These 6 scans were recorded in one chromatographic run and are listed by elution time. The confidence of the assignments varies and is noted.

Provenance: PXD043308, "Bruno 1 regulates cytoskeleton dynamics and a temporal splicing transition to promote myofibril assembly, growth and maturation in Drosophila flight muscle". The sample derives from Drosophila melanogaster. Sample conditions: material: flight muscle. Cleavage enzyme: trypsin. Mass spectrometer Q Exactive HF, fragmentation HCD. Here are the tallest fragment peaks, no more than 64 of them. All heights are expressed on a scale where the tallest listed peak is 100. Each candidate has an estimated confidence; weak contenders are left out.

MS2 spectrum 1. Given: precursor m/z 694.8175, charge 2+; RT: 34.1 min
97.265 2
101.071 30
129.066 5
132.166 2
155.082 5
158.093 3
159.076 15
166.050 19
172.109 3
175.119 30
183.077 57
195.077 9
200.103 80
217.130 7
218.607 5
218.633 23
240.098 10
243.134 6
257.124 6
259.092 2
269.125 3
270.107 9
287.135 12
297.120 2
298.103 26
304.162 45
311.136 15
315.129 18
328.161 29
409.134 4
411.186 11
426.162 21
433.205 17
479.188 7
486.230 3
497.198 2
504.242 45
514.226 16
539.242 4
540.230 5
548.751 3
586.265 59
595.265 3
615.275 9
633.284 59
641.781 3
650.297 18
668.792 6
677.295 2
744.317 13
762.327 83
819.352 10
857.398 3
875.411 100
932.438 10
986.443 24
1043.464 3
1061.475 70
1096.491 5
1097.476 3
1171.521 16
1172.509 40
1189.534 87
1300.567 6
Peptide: AQQE(cam)LEEAEER (moderate)
Peaks accounted for: 101.071 -> imm(Q); 158.093 -> y_1-NH3; 172.109 -> a_2; 175.119 -> y_1; 183.077 -> b_2-NH3; 200.103 -> b_2; 243.134 -> internal-LE; 257.124 -> internal-QQ; 259.092 -> internal-EE; 287.135 -> y_2-NH3; 297.120 -> internal-QE(cam)-H2O; 304.162 -> y_2; 311.136 -> b_3-NH3; 315.129 -> internal-QE(cam); 328.161 -> b_3; 433.205 -> y_3; 486.230 -> y_4-H2O; 497.198 -> b_4-NH3; 504.242 -> y_4; 514.226 -> b_4; 586.265 -> y_9-H2O++; 595.265 -> y_9++; 615.275 -> y_5-H2O; 633.284 -> y_5; 650.297 -> y_10-H2O++; 744.317 -> y_6-H2O; 762.327 -> y_6; 857.398 -> y_7-H2O; 875.411 -> y_7; 1043.464 -> y_8-H2O; 1061.475 -> y_8; 1171.521 -> y_9-H2O; 1172.509 -> y_9-NH3; 1189.534 -> y_9; 1300.567 -> y_10-NH3

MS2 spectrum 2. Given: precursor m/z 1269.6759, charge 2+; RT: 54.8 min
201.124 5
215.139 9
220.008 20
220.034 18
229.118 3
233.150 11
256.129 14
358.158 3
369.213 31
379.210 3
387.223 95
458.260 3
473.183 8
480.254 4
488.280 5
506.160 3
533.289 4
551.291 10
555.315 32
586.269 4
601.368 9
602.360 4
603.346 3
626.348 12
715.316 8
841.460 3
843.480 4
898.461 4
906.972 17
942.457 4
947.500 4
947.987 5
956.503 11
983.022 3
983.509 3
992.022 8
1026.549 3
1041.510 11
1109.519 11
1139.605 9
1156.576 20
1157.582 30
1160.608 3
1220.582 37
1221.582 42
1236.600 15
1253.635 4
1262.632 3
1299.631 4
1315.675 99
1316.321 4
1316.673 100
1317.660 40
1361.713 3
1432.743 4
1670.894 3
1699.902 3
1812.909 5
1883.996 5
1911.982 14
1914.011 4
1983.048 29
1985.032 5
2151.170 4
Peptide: GAIHTAPLAGHINSATSVNVAPAPGTL via the M+1 peak (strong)
Formula: C111H181N33O35
Protein's organism: Drosophila melanogaster
Peaks accounted for: 215.139 -> y_2-H2O; 233.150 -> y_2; 256.129 -> internal-PGT; 369.213 -> y_4-H2O; 379.210 -> b_4; 387.223 -> y_4; 458.260 -> y_5; 480.254 -> b_5; 533.289 -> b_6-H2O; 551.291 -> b_6; 555.315 -> y_6; 626.348 -> y_7; 898.461 -> b_19-NH3++; 906.972 -> b_19++; 947.500 -> b_20-H2O++; 947.987 -> b_20-NH3++; 956.503 -> b_20++; 983.022 -> b_21-H2O++; 983.509 -> b_21-NH3++; 992.022 -> b_21++; 1026.549 -> b_11; 1139.605 -> y_24-H2O++; 1812.909 -> b_19; 1883.996 -> a_20; 1911.982 -> b_20; 1983.048 -> b_21

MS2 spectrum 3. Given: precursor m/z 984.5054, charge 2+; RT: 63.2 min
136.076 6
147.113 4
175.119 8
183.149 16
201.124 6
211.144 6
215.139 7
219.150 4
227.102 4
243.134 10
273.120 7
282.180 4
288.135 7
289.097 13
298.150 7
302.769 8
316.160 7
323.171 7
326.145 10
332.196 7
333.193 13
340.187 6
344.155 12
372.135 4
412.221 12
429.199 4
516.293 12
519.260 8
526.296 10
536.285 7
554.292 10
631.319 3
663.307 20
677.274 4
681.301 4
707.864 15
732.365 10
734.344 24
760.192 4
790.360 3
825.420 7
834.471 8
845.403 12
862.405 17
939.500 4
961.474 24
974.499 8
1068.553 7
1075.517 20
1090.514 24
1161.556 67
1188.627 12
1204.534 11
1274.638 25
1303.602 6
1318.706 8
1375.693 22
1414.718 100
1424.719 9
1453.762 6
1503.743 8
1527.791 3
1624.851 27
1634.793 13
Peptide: AGSGAPIPELTEITDNVQR (very strong)
Formula: C83H138N24O31
Specificity: one end was not made by the enzyme
Peaks accounted for: 175.119 -> y_1; 273.120 -> b_4; 282.180 -> internal-API; 316.160 -> a_5; 326.145 -> b_5-H2O; 340.187 -> internal-IPE; 344.155 -> b_5; 516.293 -> y_4; 526.296 -> a_7; 536.285 -> b_7-H2O; 554.292 -> b_7; 631.319 -> y_5; 707.864 -> y_12++; 732.365 -> y_6; 974.499 -> y_8; 1075.517 -> y_9; 1188.627 -> y_10; 1414.718 -> y_12; 1527.791 -> y_13; 1624.851 -> y_14

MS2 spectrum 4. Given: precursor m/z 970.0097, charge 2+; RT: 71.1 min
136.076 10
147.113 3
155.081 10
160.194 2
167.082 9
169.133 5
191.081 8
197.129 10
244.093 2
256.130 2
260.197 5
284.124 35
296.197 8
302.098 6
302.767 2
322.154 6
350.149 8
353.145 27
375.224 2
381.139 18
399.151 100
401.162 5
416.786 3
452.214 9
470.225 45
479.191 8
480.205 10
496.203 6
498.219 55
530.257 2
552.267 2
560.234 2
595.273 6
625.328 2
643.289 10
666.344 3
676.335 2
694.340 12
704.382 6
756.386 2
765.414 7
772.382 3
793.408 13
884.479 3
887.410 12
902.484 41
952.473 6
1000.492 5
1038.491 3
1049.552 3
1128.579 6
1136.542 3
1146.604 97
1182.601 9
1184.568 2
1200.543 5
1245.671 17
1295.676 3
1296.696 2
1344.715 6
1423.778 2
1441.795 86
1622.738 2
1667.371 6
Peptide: PGEDVPVVPFPTSLEDLK (very strong)
Formula: C89H139N19O29
Protein's organism: Drosophila melanogaster
Peaks accounted for: 147.113 -> y_1; 155.081 -> b_2; 169.133 -> internal-VP-CO; 197.129 -> internal-VP; 256.130 -> a_3; 260.197 -> y_2; 284.124 -> b_3; 296.197 -> internal-VPV; 302.098 -> internal-GED; 375.224 -> y_3; 381.139 -> b_4-H2O; 399.151 -> b_4; 470.225 -> a_5; 480.205 -> b_5-H2O; 498.219 -> b_5; 530.257 -> internal-PFPTS; 595.273 -> b_6; 643.289 -> internal-PTSLED; 666.344 -> a_7; 676.335 -> b_7-H2O; 694.340 -> b_7; 704.382 -> y_6; 765.414 -> a_8; 793.408 -> b_8; 884.479 -> y_8-H2O; 902.484 -> y_8; 1049.552 -> y_9; 1146.604 -> y_10; 1245.671 -> y_11; 1423.778 -> y_13-H2O; 1441.795 -> y_13

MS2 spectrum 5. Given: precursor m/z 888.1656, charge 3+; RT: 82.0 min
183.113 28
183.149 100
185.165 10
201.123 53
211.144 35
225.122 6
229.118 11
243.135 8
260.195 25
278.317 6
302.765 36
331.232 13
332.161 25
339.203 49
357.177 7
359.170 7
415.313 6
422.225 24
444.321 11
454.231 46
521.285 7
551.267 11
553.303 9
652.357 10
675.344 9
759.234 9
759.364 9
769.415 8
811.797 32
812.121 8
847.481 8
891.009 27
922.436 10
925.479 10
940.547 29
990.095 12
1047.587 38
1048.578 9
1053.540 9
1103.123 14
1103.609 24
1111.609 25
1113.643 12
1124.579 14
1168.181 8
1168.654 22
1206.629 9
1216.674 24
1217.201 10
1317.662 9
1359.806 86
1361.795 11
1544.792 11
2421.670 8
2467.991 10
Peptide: EVPLQDVVINGHPNFIPYALLALK via the M+2 peak (strong)
Formula: C126H198N30O33
Peaks accounted for: 201.123 -> a_2; 229.118 -> b_2; 260.195 -> y_2; 331.232 -> y_3; 332.161 -> internal-PYA; 339.203 -> internal-PLQ; 357.177 -> internal-LQD; 359.170 -> internal-PNF; 444.321 -> y_4; 454.231 -> internal-PLQD; 891.009 -> y_16++; 940.547 -> y_17++; 990.095 -> y_18++; 1047.587 -> y_19++; 1103.123 -> y_20-NH3++; 1111.609 -> y_20++; 1168.181 -> y_21++; 1216.674 -> y_22++; 1359.806 -> y_12

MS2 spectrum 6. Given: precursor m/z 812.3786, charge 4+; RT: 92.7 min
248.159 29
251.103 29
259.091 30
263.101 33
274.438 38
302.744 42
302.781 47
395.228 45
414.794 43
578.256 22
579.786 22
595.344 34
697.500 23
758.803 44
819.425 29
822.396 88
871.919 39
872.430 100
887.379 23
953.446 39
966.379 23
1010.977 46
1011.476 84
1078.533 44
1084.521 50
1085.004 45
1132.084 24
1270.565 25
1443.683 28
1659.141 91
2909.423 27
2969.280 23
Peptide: TTETC(cam)IEELFDYVAELDHC(cam)VSHSLFTK via the M+2 peak (strong)
Formula: C142H214N34O49S2
Peaks accounted for: 248.159 -> y_2; 395.228 -> y_3; 595.344 -> y_5; 819.425 -> y_7; 822.396 -> y_14++; 871.919 -> y_15++; 953.446 -> y_16++; 1010.977 -> y_17++; 1011.476 -> y_17++ isotope; 1078.533 -> y_9; 1084.521 -> y_18++; 1443.683 -> y_12